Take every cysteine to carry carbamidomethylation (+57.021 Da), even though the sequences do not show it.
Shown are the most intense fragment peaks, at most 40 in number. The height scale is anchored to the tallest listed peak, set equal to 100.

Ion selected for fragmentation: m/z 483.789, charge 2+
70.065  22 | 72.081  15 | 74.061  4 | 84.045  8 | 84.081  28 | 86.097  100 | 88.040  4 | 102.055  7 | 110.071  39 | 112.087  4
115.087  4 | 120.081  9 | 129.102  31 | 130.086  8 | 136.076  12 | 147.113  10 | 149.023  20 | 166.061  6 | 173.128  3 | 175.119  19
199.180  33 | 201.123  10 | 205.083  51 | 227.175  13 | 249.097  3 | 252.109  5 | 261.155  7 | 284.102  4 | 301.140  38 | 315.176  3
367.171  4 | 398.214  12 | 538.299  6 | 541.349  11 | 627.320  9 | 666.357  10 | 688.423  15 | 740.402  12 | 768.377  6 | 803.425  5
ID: LLLTQHNK
Match probability: 0.99
Molecular formula: C43H75N13O12 | Calculated mass: 965.5658 Da | Backbone bonds with an ion: 5 of 7 | Species: Schistosoma mansoni | Measured neutral mass: 965.563 Da | Order not fixed by the main ion series: T4-Q5
Peak assignments:
L/I immonium: 86.097
H immonium: 110.071
a2: 199.180
y1-H2O: 129.102
K-NH3 immonium: 84.081
b2: 227.175
y3: 398.214
y6: 740.402
y1: 147.113
y5: 627.320
Q-NH3 immonium: 84.045
y1-NH3: 130.086
y2: 261.155
int HN: 252.109
T immonium: 74.061
int TQH: 367.171

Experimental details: The sample analysed here came from Schistosoma mansoni. Conditions of this sample: material: male posterior third (back end); time: adult, 45 days after mouse infection; sex: male. Protease: trypsin.